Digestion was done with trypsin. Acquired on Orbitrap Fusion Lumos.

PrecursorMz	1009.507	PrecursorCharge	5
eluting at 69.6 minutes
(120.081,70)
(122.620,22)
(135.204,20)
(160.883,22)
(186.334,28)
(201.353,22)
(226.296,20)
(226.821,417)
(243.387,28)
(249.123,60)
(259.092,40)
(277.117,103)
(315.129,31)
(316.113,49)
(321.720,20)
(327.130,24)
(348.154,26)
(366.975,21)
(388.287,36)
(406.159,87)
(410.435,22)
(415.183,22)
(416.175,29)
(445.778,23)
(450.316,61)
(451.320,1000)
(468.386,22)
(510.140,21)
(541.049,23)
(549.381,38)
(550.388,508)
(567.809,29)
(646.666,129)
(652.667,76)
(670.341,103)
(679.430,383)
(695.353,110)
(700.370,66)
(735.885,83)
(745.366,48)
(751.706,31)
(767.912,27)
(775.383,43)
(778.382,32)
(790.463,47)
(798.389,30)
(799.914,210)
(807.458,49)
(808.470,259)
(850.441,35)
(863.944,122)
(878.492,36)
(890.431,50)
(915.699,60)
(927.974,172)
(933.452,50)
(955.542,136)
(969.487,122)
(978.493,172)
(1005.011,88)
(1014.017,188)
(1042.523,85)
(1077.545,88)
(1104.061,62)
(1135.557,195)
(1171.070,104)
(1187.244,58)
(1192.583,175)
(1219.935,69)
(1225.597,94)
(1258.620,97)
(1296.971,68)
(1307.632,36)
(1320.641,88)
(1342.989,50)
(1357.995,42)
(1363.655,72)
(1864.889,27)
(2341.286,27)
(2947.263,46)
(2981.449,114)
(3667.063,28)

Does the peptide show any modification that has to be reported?
Yes, the peptide has a TMTpro tag on the N-terminus, oxidation on M2, a TMTpro tag on K25 and a TMTpro tag on K38.

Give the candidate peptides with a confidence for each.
{"(+304.21)-LM(+15.99)EIAQQQHAQQQTAGADASANNAK(+304.21)DDDVVDAEFEEVK(+304.21)": "very strong"}

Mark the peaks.
y1 451.320; y2 550.388; y3 679.430; y4 808.470; y5 955.542; b4 807.458; b5 878.492; b9 2+ 700.370; b10 2+ 735.885; b11 2+ 799.914; b12 2+ 863.944; b13 2+ 927.974; b14 2+ 978.493; b15 2+ 1014.017; b16 2+ 1042.523; b18 2+ 1135.557; b19 2+ 1171.070; b25 3+ 1077.545; b28 3+ 1192.583; b29 3+ 1225.597; b30 3+ 1258.620; b31 3+ 1296.971; b32 3+ 1320.641; b33 3+ 1363.655; y4-H2O 790.463; b14-H2O 2+ 969.487; b15-H2O 2+ 1005.011; internal EF-CO 249.123; internal EE 259.092; internal EF 277.117; internal AGAD 315.129; internal DAE 316.113; internal AEF 348.154; internal EFE 406.159; internal VDAE 415.183; internal K(+304.21)DDD 778.382; immonium F 120.081

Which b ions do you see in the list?
b4, b5, b9, b10, b11, b12, b13, b14, b15, b16, b18, b19, b25, b28, b29, b30, b31, b32 and b33.